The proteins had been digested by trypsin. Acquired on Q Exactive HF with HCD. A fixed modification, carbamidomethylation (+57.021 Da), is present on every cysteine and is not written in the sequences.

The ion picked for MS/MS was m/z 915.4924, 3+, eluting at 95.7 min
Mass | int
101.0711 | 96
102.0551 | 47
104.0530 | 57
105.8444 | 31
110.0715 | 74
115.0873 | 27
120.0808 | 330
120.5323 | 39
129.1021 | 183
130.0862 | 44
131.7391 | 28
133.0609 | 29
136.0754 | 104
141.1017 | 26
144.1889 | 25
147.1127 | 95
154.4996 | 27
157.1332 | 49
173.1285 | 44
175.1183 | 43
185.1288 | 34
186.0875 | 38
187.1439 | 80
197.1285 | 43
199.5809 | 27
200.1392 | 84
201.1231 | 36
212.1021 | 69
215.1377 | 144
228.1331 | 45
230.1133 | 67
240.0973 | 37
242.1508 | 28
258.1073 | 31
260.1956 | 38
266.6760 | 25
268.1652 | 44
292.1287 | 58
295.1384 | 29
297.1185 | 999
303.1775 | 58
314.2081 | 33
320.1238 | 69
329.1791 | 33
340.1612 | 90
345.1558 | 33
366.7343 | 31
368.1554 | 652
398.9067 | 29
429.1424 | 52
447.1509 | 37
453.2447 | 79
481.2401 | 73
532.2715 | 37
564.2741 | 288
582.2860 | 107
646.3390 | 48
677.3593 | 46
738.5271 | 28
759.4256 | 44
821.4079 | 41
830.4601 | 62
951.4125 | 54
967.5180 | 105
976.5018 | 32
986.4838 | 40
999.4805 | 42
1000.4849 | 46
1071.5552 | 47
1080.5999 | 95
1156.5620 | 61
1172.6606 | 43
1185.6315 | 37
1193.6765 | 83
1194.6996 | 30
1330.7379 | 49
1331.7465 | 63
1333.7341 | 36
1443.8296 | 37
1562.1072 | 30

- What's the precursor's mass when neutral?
  2743.455 Da, found by subtracting 1.00728 from the m/z and multiplying the difference by 3.

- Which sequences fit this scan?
  [-17.0265]-QGQAITLVTQYDIHLLHAIEEQIK [near certain, 99%]

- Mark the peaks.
  101.0711 immonium Q
102.0551 immonium E
110.0715 immonium H
129.1021 y1-H2O
130.0862 y1-NH3
136.0754 immonium Y
147.1127 y1
157.1332 int. AI-CO
173.1285 int. VT-CO
185.1288 int. AI
186.0875 int. GQ
187.1439 int. IT-CO
197.1285 int. IT-H2O
201.1231 int. VT
212.1021 int. TQ-H2O
215.1377 int. IT
230.1133 int. TQ
240.0973 int. EQ-H2O
242.1508 int. QI
258.1073 int. EQ
260.1956 y2
292.1287 int. QY
297.1185 b3
314.2081 int. TLV
329.1791 int. VTQ
340.1612 a4
368.1554 b4
453.2447 a5
481.2401 b5
564.2741 b6-H2O
582.2860 b6
646.3390 y5
677.3593 b7-H2O
759.4256 y6
830.4601 y7
967.5180 y8
1080.5999 y9
1193.6765 y10
1330.7379 y11
1331.7465 y11 13C
1443.8296 y12

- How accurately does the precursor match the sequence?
  That is an error of +0.3 ppm, since the calculated m/z is 915.4921.